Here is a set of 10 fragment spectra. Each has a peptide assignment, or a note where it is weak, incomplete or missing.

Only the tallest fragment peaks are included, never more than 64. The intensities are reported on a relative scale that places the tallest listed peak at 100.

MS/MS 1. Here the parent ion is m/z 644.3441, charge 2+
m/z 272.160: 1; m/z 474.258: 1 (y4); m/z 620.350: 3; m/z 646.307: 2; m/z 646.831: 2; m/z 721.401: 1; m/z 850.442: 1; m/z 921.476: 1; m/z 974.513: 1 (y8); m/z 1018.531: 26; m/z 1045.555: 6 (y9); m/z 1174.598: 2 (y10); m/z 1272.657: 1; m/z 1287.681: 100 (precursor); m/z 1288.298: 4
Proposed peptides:
#1 LEAGDK[Lactyl]KPETK 25%
#2 LEAGDKK[Lactyl]PETK 15%

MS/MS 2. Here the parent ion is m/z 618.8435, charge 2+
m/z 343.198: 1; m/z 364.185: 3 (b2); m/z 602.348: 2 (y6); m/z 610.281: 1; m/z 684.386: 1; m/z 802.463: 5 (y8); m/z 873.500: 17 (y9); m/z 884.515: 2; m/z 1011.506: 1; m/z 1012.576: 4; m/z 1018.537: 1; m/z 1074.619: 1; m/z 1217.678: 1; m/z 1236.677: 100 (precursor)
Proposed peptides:
#1 YK[Lactyl]ASIAALEAK 40%

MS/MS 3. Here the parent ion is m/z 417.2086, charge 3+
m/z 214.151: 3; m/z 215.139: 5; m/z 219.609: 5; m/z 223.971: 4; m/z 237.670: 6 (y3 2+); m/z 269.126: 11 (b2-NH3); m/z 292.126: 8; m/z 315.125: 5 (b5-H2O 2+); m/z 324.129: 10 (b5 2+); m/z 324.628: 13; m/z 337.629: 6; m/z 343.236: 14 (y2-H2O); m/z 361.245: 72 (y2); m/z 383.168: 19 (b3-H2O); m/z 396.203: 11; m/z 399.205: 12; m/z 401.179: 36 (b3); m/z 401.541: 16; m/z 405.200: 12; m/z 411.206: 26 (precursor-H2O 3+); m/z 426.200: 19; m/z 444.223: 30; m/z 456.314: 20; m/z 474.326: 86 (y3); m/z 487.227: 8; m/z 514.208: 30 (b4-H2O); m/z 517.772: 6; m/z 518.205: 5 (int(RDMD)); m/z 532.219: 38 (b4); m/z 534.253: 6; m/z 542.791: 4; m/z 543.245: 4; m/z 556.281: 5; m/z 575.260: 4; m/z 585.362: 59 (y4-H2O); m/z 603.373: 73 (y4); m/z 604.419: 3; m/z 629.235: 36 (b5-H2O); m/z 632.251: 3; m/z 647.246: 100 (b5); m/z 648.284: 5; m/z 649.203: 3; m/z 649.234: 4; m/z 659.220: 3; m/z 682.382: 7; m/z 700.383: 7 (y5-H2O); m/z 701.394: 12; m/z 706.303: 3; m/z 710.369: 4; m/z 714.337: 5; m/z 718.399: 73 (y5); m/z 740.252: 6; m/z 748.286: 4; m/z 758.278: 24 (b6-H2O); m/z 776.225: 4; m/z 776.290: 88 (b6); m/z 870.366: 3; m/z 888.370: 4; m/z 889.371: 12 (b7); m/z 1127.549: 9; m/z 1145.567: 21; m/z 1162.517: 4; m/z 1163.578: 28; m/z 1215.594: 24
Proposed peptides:
#1 ERDMDELK[hydroxyisobutyryl]K 45%
#2 ERDMDELKK[hydroxyisobutyryl] 45%

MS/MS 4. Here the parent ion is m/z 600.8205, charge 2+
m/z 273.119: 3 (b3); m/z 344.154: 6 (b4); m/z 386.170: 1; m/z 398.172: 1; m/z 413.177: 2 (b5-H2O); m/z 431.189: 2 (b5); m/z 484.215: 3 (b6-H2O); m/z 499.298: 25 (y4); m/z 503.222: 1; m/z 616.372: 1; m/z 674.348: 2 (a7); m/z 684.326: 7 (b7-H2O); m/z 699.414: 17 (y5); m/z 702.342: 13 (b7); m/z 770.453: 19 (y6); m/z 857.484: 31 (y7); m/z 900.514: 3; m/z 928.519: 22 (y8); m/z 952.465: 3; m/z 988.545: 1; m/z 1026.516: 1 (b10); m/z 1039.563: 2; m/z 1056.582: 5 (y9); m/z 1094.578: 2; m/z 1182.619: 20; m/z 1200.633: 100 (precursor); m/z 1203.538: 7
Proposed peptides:
#1 SGQASAK[Lactyl]PNLR 90%

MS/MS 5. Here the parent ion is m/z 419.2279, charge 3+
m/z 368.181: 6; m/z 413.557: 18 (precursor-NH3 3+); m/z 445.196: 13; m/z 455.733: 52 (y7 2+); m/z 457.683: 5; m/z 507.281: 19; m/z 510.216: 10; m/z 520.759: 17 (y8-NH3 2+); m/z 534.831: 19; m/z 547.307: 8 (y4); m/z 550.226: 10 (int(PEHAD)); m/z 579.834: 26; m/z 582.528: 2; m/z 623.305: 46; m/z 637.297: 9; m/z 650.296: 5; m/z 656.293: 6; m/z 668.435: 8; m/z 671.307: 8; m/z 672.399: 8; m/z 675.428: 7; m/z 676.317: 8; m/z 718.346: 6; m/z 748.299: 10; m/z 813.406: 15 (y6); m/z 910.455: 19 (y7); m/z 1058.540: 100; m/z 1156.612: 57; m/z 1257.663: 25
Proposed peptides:
#1 VVFPEHADK[hydroxyisobutyryl]K 35%

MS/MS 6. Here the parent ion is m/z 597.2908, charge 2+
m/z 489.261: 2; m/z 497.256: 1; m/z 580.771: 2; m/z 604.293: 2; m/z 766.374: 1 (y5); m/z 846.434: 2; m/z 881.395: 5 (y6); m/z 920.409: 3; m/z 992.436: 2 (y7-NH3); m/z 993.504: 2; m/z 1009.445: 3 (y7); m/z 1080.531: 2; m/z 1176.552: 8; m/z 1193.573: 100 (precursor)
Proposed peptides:
#1 LAQDK[hydroxyisobutyryl]EEM[Oxidation]K 35%

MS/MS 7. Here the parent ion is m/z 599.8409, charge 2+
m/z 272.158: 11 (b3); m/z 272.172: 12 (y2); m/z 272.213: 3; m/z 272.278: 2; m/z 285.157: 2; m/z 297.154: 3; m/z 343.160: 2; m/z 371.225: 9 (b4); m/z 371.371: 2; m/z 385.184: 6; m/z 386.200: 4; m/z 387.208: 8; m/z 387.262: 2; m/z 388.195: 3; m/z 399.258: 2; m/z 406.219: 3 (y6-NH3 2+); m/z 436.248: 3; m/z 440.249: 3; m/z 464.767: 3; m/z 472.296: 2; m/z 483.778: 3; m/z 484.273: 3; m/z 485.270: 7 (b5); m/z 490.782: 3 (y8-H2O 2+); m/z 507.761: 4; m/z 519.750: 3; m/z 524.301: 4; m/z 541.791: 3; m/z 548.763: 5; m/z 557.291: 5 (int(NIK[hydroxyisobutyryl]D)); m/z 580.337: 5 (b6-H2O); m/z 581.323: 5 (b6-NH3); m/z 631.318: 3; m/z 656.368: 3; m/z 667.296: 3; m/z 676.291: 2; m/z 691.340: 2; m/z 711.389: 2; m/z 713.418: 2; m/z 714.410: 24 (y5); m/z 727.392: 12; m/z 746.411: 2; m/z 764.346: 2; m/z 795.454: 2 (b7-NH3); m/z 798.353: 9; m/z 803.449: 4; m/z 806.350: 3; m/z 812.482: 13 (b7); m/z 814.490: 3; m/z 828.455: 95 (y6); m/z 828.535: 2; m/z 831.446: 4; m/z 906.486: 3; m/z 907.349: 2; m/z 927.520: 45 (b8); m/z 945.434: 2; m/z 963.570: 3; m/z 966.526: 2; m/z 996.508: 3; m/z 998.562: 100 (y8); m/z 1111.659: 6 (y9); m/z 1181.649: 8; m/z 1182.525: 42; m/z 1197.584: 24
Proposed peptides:
#1 SIAVNIK[hydroxyisobutyryl]DPR 90%

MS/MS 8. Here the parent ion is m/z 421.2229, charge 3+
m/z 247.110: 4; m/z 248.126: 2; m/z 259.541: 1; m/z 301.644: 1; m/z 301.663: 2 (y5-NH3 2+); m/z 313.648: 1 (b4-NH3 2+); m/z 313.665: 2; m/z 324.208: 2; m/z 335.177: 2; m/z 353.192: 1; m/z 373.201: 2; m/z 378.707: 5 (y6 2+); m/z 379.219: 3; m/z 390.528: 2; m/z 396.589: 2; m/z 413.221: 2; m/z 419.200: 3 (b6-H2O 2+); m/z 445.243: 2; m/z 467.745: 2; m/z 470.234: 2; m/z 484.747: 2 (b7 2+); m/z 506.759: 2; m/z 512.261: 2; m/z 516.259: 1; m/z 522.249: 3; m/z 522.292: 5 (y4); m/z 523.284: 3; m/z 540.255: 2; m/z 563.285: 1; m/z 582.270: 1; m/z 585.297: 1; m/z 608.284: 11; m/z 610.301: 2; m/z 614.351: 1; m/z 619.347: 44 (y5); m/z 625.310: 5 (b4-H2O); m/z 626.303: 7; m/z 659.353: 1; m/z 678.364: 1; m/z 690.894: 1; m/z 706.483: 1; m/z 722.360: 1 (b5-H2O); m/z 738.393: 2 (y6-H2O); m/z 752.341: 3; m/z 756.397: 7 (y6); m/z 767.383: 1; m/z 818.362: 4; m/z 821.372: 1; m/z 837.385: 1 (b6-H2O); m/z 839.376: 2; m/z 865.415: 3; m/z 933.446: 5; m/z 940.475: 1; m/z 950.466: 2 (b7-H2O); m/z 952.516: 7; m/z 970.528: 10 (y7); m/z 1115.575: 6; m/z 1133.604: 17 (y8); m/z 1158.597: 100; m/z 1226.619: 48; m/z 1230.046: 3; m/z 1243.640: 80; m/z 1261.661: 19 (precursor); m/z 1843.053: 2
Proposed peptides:
#1 QYK[hydroxyisobutyryl]HPDIFK 90%

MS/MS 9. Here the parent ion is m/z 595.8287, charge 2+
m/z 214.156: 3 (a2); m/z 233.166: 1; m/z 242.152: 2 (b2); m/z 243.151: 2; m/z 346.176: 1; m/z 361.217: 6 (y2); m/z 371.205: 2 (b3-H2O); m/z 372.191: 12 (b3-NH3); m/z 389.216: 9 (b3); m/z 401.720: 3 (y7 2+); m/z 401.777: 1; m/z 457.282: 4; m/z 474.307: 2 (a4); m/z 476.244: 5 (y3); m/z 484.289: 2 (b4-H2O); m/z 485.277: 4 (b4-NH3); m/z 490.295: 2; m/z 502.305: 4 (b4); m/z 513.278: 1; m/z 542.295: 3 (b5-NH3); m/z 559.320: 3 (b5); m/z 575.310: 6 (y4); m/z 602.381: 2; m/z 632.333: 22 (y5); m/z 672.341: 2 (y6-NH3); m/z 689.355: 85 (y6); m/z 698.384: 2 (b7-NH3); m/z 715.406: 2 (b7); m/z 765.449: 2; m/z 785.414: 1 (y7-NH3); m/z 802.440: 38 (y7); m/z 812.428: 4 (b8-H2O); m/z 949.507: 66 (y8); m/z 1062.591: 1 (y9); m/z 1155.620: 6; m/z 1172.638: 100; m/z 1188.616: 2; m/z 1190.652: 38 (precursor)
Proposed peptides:
#1 QIFLGGVDK[Carboxymethyl]R 75%

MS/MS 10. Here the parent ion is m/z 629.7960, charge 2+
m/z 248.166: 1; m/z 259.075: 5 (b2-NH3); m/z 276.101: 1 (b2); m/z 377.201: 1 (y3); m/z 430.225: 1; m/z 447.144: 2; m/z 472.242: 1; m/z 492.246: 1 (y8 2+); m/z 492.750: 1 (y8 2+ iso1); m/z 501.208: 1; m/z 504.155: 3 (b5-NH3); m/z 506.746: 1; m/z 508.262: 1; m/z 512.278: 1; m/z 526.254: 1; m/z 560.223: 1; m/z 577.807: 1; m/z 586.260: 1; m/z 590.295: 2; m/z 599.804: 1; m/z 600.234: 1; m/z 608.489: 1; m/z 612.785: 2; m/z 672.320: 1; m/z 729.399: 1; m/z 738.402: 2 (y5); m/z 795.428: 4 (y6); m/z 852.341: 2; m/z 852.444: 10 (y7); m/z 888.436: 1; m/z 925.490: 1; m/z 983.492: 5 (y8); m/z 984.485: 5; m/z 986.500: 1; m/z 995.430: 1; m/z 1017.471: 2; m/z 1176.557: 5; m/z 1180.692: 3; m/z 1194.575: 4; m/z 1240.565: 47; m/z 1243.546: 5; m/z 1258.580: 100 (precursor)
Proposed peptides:
#1 QM[Oxidation]MGGFK[hydroxyisobutyryl]ETK 40%

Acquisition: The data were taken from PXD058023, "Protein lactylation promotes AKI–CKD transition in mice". Source organism: Mus musculus. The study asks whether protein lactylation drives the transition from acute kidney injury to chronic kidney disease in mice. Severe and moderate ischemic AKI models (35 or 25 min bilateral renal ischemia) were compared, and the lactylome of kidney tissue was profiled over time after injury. Enzyme: trypsin. The instrument in this experiment was timsTOF Pro. Note that fragments of known charge are reported as if singly charged.